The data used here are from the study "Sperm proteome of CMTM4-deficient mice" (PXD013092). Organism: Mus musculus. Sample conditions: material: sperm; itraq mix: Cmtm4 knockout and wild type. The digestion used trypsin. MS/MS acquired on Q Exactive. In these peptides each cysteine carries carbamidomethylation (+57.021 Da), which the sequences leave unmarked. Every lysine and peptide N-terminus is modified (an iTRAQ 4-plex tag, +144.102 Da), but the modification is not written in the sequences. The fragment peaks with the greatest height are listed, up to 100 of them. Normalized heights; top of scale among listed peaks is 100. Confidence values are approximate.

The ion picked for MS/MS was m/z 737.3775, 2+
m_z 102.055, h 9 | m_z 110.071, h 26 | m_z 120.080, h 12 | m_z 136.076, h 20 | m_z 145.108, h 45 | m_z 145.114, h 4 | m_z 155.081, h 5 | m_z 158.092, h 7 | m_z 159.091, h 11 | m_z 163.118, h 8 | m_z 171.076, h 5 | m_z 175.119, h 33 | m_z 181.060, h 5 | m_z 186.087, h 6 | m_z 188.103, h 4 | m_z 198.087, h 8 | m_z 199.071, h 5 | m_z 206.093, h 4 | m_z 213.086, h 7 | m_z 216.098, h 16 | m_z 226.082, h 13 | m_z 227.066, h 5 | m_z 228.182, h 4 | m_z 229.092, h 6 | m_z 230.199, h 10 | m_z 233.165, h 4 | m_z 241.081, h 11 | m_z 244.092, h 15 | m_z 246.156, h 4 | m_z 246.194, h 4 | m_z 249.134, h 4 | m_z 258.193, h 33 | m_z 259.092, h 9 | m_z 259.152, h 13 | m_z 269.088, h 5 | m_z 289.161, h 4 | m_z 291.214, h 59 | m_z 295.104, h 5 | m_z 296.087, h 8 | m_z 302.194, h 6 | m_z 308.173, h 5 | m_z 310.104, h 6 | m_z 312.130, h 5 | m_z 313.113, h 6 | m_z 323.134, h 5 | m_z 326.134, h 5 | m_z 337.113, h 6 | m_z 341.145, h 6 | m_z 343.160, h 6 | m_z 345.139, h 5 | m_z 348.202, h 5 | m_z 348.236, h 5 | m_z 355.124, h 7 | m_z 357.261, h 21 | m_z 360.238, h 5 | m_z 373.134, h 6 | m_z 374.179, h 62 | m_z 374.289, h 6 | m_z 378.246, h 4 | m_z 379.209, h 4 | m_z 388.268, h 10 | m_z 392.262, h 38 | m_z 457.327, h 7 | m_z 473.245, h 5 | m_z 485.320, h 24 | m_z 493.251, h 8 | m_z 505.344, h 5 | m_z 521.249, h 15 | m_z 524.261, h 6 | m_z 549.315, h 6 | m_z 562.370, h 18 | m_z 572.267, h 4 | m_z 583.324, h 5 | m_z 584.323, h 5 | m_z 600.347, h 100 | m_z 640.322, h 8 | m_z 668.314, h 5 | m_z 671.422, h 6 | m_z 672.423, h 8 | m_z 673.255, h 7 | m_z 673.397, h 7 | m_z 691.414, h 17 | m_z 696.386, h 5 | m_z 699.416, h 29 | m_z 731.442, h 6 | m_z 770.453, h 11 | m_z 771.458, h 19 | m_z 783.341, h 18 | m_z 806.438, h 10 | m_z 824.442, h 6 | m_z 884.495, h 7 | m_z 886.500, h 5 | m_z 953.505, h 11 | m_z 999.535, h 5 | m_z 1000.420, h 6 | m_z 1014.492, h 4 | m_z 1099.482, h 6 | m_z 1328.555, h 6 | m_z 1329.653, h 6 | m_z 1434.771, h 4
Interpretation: NDFFDEGITK (0.99)
Chemical formula: C61[13C]6H100N14[15N]2O21
Calculated monoisotopic mass: 1472.7391 Da
Cleavages seen: 9 of 9
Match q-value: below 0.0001
Order not fixed by the main ion series: none
Peaks accounted for: immonium E = 102.06, immonium F = 120.08, cleaved tag = 145.11, b1+ = 259.15, y1+ = 291.21, b2+ = 374.18, y2+ = 392.26, a3+ = 493.25, y3+ = 505.34, b3+ = 521.25, y4+ = 562.37, a4+ = 640.32, b4+ = 668.31, y5-H2O+ = 673.40, y5+ = 691.41, b5+ = 783.34, y6+ = 806.44, y7+ = 953.51